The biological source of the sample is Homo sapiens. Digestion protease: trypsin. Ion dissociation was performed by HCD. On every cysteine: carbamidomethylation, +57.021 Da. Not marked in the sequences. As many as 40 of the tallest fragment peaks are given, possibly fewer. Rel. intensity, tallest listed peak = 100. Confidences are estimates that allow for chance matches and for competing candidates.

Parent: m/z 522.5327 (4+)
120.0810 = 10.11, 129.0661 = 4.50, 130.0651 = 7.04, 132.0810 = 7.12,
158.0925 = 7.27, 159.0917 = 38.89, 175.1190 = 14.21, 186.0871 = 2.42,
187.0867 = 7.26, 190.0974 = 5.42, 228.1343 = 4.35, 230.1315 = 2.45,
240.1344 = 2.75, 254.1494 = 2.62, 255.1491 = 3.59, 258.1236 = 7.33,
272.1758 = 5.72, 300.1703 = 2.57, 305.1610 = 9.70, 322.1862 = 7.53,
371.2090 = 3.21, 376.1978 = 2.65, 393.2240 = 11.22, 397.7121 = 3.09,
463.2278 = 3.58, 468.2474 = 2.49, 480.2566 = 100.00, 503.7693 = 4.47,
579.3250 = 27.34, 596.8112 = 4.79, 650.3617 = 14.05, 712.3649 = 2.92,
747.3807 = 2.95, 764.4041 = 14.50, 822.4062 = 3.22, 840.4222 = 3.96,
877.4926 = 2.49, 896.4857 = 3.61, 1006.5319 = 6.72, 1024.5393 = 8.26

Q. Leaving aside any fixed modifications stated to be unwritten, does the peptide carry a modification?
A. No modification to report.

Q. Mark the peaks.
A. 175.1190 y1 +R | 322.1862 y2 +F | 393.2240 y3 +A | 480.2566 y4 +S | 579.3250 y5 +V | 650.3617 y6 +A | 764.4041 y7 +N | 877.4926 y8 +I | 129.0661 b2 +GA | 840.4222 b9 | 1024.5393 b11 +LA | 158.0925 y1-NH3 | 305.1610 y2-NH3 | 376.1978 y3-NH3 | 463.2278 y4-NH3 | 747.3807 y7-NH3 | 822.4062 b9-H2O | 468.2474 b10-H2O^2 | 1006.5319 b11-H2O | 503.7693 b11-H2O^2 | 596.8112 b12-H2O^2 | 186.0871 int NA | 228.1343 int IN | 254.1494 int GPV | 258.1236 int AW | 272.1758 int WI-CO | 300.1703 int WI | 371.2090 int LAW | 120.0810 imm. F | 159.0917 imm. W

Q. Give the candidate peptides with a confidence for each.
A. GATDNKGPVLAWINAVSAFR, probability 99%

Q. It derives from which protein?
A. Beta-Ala-His dipeptidase (CNDP1, Q96KN2), residues 162 to 181.

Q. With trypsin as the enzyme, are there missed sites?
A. Yes, 1: after K6.

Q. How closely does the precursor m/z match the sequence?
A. The calculated m/z is 522.5313, so the error is +2.7 ppm.

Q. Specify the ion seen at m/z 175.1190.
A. The identity of the m/z 175.1190 peak is y1: the last residue (R), charge 1+.